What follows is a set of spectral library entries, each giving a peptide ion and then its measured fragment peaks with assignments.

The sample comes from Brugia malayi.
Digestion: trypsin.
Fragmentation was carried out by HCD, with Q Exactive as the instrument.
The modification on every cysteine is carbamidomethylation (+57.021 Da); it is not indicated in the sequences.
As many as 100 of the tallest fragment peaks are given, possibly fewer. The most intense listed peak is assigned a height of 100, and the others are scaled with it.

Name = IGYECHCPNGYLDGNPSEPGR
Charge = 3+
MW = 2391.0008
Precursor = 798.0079
mz = 101.071 | relInt = 3
mz = 102.055 | relInt = 4 | ion = Imm-E
mz = 110.071 | relInt = 23 | ion = Imm-H
mz = 112.087 | relInt = 3 | ion = Imm-R-NH3
mz = 115.087 | relInt = 7
mz = 116.071 | relInt = 3
mz = 119.049 | relInt = 4
mz = 120.081 | relInt = 5
mz = 127.050 | relInt = 4
mz = 127.086 | relInt = 3 | ion = int(PG-CO)
mz = 129.102 | relInt = 6
mz = 131.081 | relInt = 3
mz = 133.043 | relInt = 4 | ion = Imm-C(cam)
mz = 136.075 | relInt = 82 | ion = Imm-Y
mz = 143.118 | relInt = 3 | ion = a2
mz = 155.081 | relInt = 5 | ion = int(PG)
mz = 155.092 | relInt = 4
mz = 157.097 | relInt = 4 | ion = int(PS-CO)
mz = 158.092 | relInt = 7 | ion = y1-NH3
mz = 159.076 | relInt = 9
mz = 167.081 | relInt = 9 | ion = int(PS-H2O)
mz = 169.133 | relInt = 83
mz = 171.113 | relInt = 5 | ion = b2
mz = 172.108 | relInt = 9
mz = 175.119 | relInt = 24 | ion = y1
mz = 178.134 | relInt = 4
mz = 182.081 | relInt = 13
mz = 183.112 | relInt = 4
mz = 185.092 | relInt = 5 | ion = int(PS)
mz = 193.097 | relInt = 10 | ion = int(GY-CO)
mz = 197.128 | relInt = 66
mz = 212.103 | relInt = 5 | ion = int(PN)
mz = 215.113 | relInt = 5 | ion = y2-NH3
mz = 221.091 | relInt = 7 | ion = int(GY)
mz = 229.118 | relInt = 4 | ion = int(LD)
mz = 232.140 | relInt = 4 | ion = y2
mz = 235.144 | relInt = 10
mz = 251.102 | relInt = 5
mz = 261.159 | relInt = 3
mz = 263.138 | relInt = 10
mz = 266.149 | relInt = 3
mz = 268.165 | relInt = 55
mz = 269.112 | relInt = 9
mz = 269.125 | relInt = 4 | ion = int(PNG)
mz = 269.160 | relInt = 6
mz = 270.101 | relInt = 3 | ion = int(CH-CO)
mz = 279.097 | relInt = 3
mz = 281.070 | relInt = 5
mz = 287.098 | relInt = 3 | ion = int(DGN)
mz = 289.154 | relInt = 6
mz = 296.123 | relInt = 3 | ion = int(PSE-H2O)
mz = 298.096 | relInt = 12 | ion = int(CH)
mz = 312.166 | relInt = 20 | ion = y3-NH3
mz = 314.134 | relInt = 4 | ion = int(PSE)
mz = 321.663 | relInt = 13 | ion = y6^2
mz = 322.139 | relInt = 5
mz = 329.192 | relInt = 62 | ion = y3
mz = 334.175 | relInt = 5 | ion = b3
mz = 337.149 | relInt = 3
mz = 337.186 | relInt = 7
mz = 340.149 | relInt = 7
mz = 355.196 | relInt = 19
mz = 360.192 | relInt = 6
mz = 387.166 | relInt = 3
mz = 403.233 | relInt = 5
mz = 431.227 | relInt = 9
mz = 440.224 | relInt = 4 | ion = y4-H2O
mz = 458.126 | relInt = 5 | ion = int(CHC)
mz = 458.235 | relInt = 6 | ion = y4
mz = 459.259 | relInt = 4
mz = 502.301 | relInt = 4
mz = 518.260 | relInt = 9
mz = 530.296 | relInt = 15
mz = 536.270 | relInt = 100
mz = 545.267 | relInt = 15 | ion = y5
mz = 594.732 | relInt = 4 | ion = b10^2
mz = 617.328 | relInt = 10
mz = 624.307 | relInt = 5 | ion = y6-H2O
mz = 642.319 | relInt = 68 | ion = y6
mz = 653.752 | relInt = 7
mz = 662.265 | relInt = 8
mz = 662.767 | relInt = 9
mz = 676.260 | relInt = 6 | ion = b11^2
mz = 756.359 | relInt = 5 | ion = y7
mz = 760.303 | relInt = 3 | ion = b6
mz = 790.315 | relInt = 5 | ion = b13^2
mz = 790.818 | relInt = 6 | ion = b13^2 M+1
mz = 792.332 | relInt = 8 | ion = p-NH3^3
mz = 807.252 | relInt = 3
mz = 811.355 | relInt = 3
mz = 813.382 | relInt = 25 | ion = y8
mz = 853.345 | relInt = 3
mz = 875.852 | relInt = 6 | ion = b15^2
mz = 920.334 | relInt = 5 | ion = b7
mz = 928.410 | relInt = 21 | ion = y9
mz = 1041.496 | relInt = 11 | ion = y10
mz = 1131.443 | relInt = 3 | ion = b9
mz = 1140.461 | relInt = 3
mz = 1188.454 | relInt = 3 | ion = b10
mz = 1351.509 | relInt = 3 | ion = b11
Conf.: 99%

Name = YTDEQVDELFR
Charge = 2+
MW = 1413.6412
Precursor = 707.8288
mz = 101.071 | relInt = 10 | ion = Imm-Q
mz = 101.702 | relInt = 2
mz = 102.055 | relInt = 3 | ion = Imm-E
mz = 112.612 | relInt = 2
mz = 119.049 | relInt = 5
mz = 119.827 | relInt = 2
mz = 120.080 | relInt = 17 | ion = Imm-F
mz = 129.066 | relInt = 5
mz = 130.065 | relInt = 2
mz = 131.619 | relInt = 2
mz = 134.684 | relInt = 2
mz = 134.774 | relInt = 3
mz = 136.075 | relInt = 100 | ion = Imm-Y
mz = 145.434 | relInt = 2
mz = 147.113 | relInt = 3
mz = 158.092 | relInt = 4 | ion = y1-NH3
mz = 159.631 | relInt = 2
mz = 171.076 | relInt = 4
mz = 175.086 | relInt = 2
mz = 175.118 | relInt = 14 | ion = y1
mz = 192.101 | relInt = 36
mz = 202.086 | relInt = 4
mz = 217.081 | relInt = 11 | ion = int(TD)
mz = 230.080 | relInt = 3
mz = 237.123 | relInt = 25 | ion = a2
mz = 240.097 | relInt = 10
mz = 245.076 | relInt = 19 | ion = int(DE)
mz = 247.107 | relInt = 4 | ion = b2-H2O
mz = 265.117 | relInt = 15 | ion = b2
mz = 269.278 | relInt = 3
mz = 275.452 | relInt = 2
mz = 280.543 | relInt = 3
mz = 305.159 | relInt = 5 | ion = y2-NH3
mz = 322.186 | relInt = 5 | ion = y2
mz = 350.808 | relInt = 3
mz = 358.663 | relInt = 3
mz = 362.133 | relInt = 6 | ion = b3-H2O
mz = 380.144 | relInt = 10 | ion = b3
mz = 435.269 | relInt = 9 | ion = y3
mz = 471.983 | relInt = 3
mz = 483.690 | relInt = 3
mz = 564.312 | relInt = 17 | ion = y4
mz = 606.718 | relInt = 3
mz = 637.245 | relInt = 3 | ion = b5
mz = 679.338 | relInt = 22 | ion = y5
mz = 698.817 | relInt = 5 | ion = p-H2O^2
mz = 778.406 | relInt = 24 | ion = y6
mz = 906.461 | relInt = 14 | ion = y7
mz = 1035.505 | relInt = 12 | ion = y8
mz = 1071.457 | relInt = 3
mz = 1133.512 | relInt = 3 | ion = y9-NH3
mz = 1150.532 | relInt = 28 | ion = y9
mz = 1251.574 | relInt = 4 | ion = y10
mz = 1293.543 | relInt = 3
mz = 1397.468 | relInt = 3
mz = 1441.613 | relInt = 3
Conf.: 99%

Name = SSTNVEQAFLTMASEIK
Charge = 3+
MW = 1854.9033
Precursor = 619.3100
mz = 101.071 | relInt = 9 | ion = Imm-Q
mz = 102.055 | relInt = 11 | ion = Imm-E
mz = 103.054 | relInt = 6
mz = 104.053 | relInt = 9 | ion = Imm-M
mz = 110.071 | relInt = 20
mz = 115.086 | relInt = 2
mz = 116.071 | relInt = 4
mz = 120.081 | relInt = 100 | ion = Imm-F
mz = 129.066 | relInt = 11
mz = 129.102 | relInt = 16 | ion = y1-H2O
mz = 130.050 | relInt = 3
mz = 130.064 | relInt = 5
mz = 130.086 | relInt = 10 | ion = y1-NH3
mz = 132.080 | relInt = 5
mz = 133.043 | relInt = 2
mz = 133.060 | relInt = 3
mz = 136.075 | relInt = 12
mz = 141.065 | relInt = 4
mz = 141.102 | relInt = 5
mz = 143.117 | relInt = 5
mz = 147.076 | relInt = 8 | ion = a2
mz = 147.112 | relInt = 19 | ion = y1
mz = 155.081 | relInt = 4
mz = 157.097 | relInt = 12
mz = 159.076 | relInt = 4
mz = 159.091 | relInt = 11
mz = 161.091 | relInt = 5
mz = 167.081 | relInt = 5
mz = 167.092 | relInt = 5
mz = 169.097 | relInt = 3
mz = 169.133 | relInt = 3
mz = 170.059 | relInt = 3
mz = 171.076 | relInt = 6
mz = 173.128 | relInt = 4
mz = 175.071 | relInt = 4 | ion = b2
mz = 175.118 | relInt = 5
mz = 183.112 | relInt = 3
mz = 183.149 | relInt = 2
mz = 185.092 | relInt = 2
mz = 186.123 | relInt = 6
mz = 187.107 | relInt = 3
mz = 187.143 | relInt = 5
mz = 189.087 | relInt = 6
mz = 191.118 | relInt = 3
mz = 197.128 | relInt = 8
mz = 198.087 | relInt = 3
mz = 199.071 | relInt = 7
mz = 199.180 | relInt = 3
mz = 200.102 | relInt = 3
mz = 201.123 | relInt = 7
mz = 203.084 | relInt = 2
mz = 205.100 | relInt = 10
mz = 212.102 | relInt = 3
mz = 214.118 | relInt = 4
mz = 215.084 | relInt = 2
mz = 215.139 | relInt = 7
mz = 216.097 | relInt = 10
mz = 217.081 | relInt = 6
mz = 219.111 | relInt = 2
mz = 222.086 | relInt = 2
mz = 226.118 | relInt = 3
mz = 227.102 | relInt = 3
mz = 228.097 | relInt = 4
mz = 229.117 | relInt = 5
mz = 233.095 | relInt = 8
mz = 233.164 | relInt = 7
mz = 240.097 | relInt = 12
mz = 244.165 | relInt = 3
mz = 258.108 | relInt = 8 | ion = b3-H2O
mz = 260.196 | relInt = 14 | ion = y2
mz = 261.159 | relInt = 4
mz = 270.107 | relInt = 6 | ion = int(ASE-H2O)
mz = 270.144 | relInt = 3
mz = 272.105 | relInt = 2
mz = 288.118 | relInt = 5 | ion = int(ASE)
mz = 304.131 | relInt = 4 | ion = int(TMA)
mz = 311.134 | relInt = 7 | ion = int(EQA-H2O)
mz = 312.154 | relInt = 4
mz = 314.148 | relInt = 4
mz = 315.165 | relInt = 4 | ion = int(TNV)
mz = 329.145 | relInt = 3 | ion = int(EQA)
mz = 344.196 | relInt = 3
mz = 371.227 | relInt = 4 | ion = y3-H2O
mz = 372.149 | relInt = 3 | ion = b4-H2O
mz = 373.153 | relInt = 3
mz = 390.160 | relInt = 3 | ion = b4
mz = 401.146 | relInt = 3
mz = 444.206 | relInt = 3 | ion = int(TNVE)
mz = 476.269 | relInt = 9 | ion = y4
mz = 489.229 | relInt = 6 | ion = b5
mz = 502.193 | relInt = 4
mz = 547.307 | relInt = 15 | ion = y5
mz = 678.346 | relInt = 14 | ion = y6
mz = 779.393 | relInt = 22 | ion = y7
mz = 799.354 | relInt = 3 | ion = b8-H2O
mz = 817.363 | relInt = 5 | ion = b8
mz = 892.476 | relInt = 9 | ion = y8
mz = 946.420 | relInt = 2 | ion = b9-H2O
mz = 964.432 | relInt = 3 | ion = b9
mz = 1110.579 | relInt = 3 | ion = y10
Conf.: 99%